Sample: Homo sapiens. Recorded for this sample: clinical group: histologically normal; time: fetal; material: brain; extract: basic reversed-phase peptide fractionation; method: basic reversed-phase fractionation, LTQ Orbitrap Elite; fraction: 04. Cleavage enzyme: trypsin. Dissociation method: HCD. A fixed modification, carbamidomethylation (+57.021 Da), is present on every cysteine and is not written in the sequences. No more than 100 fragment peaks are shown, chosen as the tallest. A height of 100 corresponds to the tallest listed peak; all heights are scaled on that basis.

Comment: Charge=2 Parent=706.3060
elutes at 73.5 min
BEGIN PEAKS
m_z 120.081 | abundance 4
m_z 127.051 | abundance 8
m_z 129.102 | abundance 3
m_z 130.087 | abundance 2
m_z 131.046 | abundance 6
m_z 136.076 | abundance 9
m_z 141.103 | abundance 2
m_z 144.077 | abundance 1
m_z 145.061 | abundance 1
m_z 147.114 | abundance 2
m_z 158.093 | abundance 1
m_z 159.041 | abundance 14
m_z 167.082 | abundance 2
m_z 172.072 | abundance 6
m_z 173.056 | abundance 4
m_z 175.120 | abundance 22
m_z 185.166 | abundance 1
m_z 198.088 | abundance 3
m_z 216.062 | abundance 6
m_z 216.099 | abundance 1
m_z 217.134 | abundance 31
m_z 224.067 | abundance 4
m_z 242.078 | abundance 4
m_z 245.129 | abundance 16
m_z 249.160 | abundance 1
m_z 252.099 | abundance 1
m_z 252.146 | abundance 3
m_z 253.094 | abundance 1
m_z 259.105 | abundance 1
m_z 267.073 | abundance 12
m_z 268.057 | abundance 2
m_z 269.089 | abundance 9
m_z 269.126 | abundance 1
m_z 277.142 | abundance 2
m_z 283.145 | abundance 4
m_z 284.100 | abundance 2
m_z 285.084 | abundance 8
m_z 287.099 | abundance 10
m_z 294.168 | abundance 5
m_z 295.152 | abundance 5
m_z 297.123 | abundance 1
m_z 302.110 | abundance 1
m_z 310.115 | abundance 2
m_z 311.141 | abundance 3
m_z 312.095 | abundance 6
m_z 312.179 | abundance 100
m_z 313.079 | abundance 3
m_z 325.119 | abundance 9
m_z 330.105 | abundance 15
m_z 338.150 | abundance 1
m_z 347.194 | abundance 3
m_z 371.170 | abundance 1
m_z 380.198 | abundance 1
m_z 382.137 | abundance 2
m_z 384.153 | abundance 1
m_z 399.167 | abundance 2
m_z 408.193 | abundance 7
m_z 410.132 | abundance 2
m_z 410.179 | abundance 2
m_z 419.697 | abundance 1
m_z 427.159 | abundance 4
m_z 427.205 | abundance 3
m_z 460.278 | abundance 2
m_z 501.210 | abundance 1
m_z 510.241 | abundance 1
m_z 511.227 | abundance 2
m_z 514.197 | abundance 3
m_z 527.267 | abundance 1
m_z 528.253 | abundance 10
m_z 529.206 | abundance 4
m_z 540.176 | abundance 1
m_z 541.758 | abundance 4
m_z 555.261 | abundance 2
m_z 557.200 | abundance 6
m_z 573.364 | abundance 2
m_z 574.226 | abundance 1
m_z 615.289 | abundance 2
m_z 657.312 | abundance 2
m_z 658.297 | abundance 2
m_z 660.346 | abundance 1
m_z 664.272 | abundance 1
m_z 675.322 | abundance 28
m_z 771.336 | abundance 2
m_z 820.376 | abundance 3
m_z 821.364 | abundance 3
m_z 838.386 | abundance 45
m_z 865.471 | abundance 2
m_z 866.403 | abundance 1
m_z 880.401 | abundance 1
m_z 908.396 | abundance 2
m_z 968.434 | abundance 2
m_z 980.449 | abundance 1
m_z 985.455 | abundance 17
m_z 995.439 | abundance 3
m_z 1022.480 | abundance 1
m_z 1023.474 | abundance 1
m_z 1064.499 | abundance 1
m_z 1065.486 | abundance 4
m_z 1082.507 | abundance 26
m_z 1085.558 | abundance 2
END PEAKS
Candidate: [Carbamyl]-DGNPFYFTDHR (confidence 99%)
Precursor mass error: +1.5 ppm
Backbone bonds with an ion: 10 of 10
Protein match: Neural cell adhesion molecule L1-like protein (CHL1, O00533)
Residues the ladder does not order: none
Fragment assignments: 120.081 = immonium F; 131.046 = a1; 136.076 = immonium Y; 144.077 = GN-28 internal; 158.093 = y1-17; 159.041 = b1; 172.072 = GN internal; 175.120 = y1; 216.062 = b2; 217.134 = PF-28 internal; 245.129 = PF internal; 253.094 = DH internal; 269.126 = GNP internal; 283.145 = FY-28 internal; 294.168 = y2-18; 295.152 = y2-17; 302.110 = a3; 311.141 = FY internal; 312.095 = b3-18; 312.179 = y2; 313.079 = b3-17; 330.105 = b3; 399.167 = a4; 408.193 = PFY internal; 410.132 = b4-17; 410.179 = y3-17; 419.697 = y6^2; 427.159 = b4; 427.205 = y3; 501.210 = FTDH internal; 510.241 = y4-18; 511.227 = y4-17; 528.253 = y4; 541.758 = y8^2; 555.261 = PFYF internal; 557.200 = b5-17; 574.226 = b5; 657.312 = y5-18; 658.297 = y5-17; 675.322 = y5; 771.336 = PFYFTD internal; 820.376 = y6-18; 821.364 = y6-17; 838.386 = y6; 968.434 = y7-17; 985.455 = y7; 1064.499 = y8-18; 1065.486 = y8-17; 1082.507 = y8